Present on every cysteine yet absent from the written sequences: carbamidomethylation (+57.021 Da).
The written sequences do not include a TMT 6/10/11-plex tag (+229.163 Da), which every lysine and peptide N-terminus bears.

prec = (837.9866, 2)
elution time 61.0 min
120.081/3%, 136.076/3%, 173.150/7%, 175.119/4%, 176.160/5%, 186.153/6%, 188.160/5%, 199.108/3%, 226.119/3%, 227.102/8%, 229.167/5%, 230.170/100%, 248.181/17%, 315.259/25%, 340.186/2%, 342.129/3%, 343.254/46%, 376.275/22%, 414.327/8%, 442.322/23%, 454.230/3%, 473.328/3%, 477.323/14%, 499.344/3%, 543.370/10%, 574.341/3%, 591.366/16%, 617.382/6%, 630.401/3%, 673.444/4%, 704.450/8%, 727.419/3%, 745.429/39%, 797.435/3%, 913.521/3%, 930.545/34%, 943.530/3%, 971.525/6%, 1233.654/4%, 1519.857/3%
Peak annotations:
376.275,y1
477.323,y2
591.366,y3
704.450,y4
930.545,y6
1233.654,y9
343.254,b1
442.322,b2
543.370,b3
630.401,b4
745.429,b5
971.525,b7
574.341,y3-NH3
913.521,y6-NH3
727.419,b5-H2O
315.259,a1
414.327,a2
943.530,a7
199.108,int. PE-CO
227.102,int. PE
340.186,int. PEI
342.129,int. DPE
454.230,int. PEIN
230.170,whole tag
Putative IDs:
1) LVTSDPEINTK [confident]
Molecular formula: C68[13C]8H129N15[15N]2O24; Mass error: -1.1 ppm; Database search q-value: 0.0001; Observed mass: 1673.959 Da; Residues the ladder does not order: P6-E7

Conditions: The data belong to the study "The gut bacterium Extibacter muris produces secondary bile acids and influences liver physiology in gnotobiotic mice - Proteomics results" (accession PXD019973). The sample under study is from Mus musculus. Mice were colonized from birth with the minimal microbiota Oligo-MM with or without Extibacter muris and fed a low-fat or high-fat diet for eight weeks. Liver proteomes were measured by TMT-labelled untargeted proteomics to assess the effect of E. muris colonization. Liver lysed in urea/CHAPS buffer, desalted, TMT-10-plex labelled; nano-UPLC (C18, 150 min gradient) on Q Exactive HF; search against mouse UniProt in ProteomeDiscoverer 2.2. Proteins were digested with trypsin. The peptides were measured on Q Exactive HF.